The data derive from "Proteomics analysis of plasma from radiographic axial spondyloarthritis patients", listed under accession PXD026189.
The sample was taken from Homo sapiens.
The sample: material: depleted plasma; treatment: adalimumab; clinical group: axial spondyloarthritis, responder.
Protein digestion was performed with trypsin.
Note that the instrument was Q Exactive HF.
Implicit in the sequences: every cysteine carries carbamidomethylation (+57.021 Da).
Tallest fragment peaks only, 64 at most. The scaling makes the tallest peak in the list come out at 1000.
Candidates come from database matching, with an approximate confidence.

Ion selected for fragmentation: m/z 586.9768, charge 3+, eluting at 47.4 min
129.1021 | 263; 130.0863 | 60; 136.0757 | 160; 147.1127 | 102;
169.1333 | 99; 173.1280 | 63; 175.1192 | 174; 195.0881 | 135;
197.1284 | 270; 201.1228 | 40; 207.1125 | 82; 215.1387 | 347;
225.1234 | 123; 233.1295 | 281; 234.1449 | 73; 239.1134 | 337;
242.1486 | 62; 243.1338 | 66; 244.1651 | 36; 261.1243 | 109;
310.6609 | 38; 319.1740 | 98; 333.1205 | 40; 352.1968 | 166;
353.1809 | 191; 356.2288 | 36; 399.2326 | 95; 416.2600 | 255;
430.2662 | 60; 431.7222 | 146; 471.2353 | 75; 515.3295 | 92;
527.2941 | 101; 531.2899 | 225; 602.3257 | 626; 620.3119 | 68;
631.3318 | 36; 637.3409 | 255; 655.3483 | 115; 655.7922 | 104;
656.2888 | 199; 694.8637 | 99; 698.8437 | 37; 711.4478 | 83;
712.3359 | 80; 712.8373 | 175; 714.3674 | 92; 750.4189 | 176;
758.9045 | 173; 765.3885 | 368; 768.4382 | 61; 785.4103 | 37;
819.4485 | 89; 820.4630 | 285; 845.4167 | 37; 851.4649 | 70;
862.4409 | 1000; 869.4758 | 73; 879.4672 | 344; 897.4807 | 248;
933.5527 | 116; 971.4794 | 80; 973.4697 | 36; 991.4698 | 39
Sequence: ELQQRLEPYADQLR, very high, 99%
PTMs: none
Chemical formula: C76H123N23O25
Share of listed intensity explained: 62%
Bonds covered: 10 of 13
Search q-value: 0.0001
Source protein: Apolipoprotein A-IV (APOA4, P06727)
Protein positions: 130-143
Species: Homo sapiens
Observed mass: 1757.909 Da
Residues whose order the peaks leave open: E1-L2, Q4-R5, Q12-L13
Marked peaks: y1 +R at 175.12, y3 +QL at 416.26, y4 +D at 531.29, y5 +A at 602.33, y6 +Y at 765.39, y7 +P at 862.44, y7 2+ at 431.72, y8 +E at 991.47, y11 2+ +QRL at 694.86, y12 2+ +Q at 758.90, b2 +EL at 243.13, b5 +QQR at 655.35, b6 +L at 768.44, b7 +E at 897.48, y3-NH3 at 399.23, y7-NH3 at 845.42, y8-H2O at 973.47, b2-H2O at 225.12, b3-H2O at 353.18, b5-H2O at 637.34, b5-H2O 2+ at 319.17, b6-H2O at 750.42, b7-H2O at 879.47, a2 at 215.14, int. PY-CO at 233.13, int. LQ at 242.15, int. PY at 261.12, int. QRLE at 527.29, imm(Y) at 136.08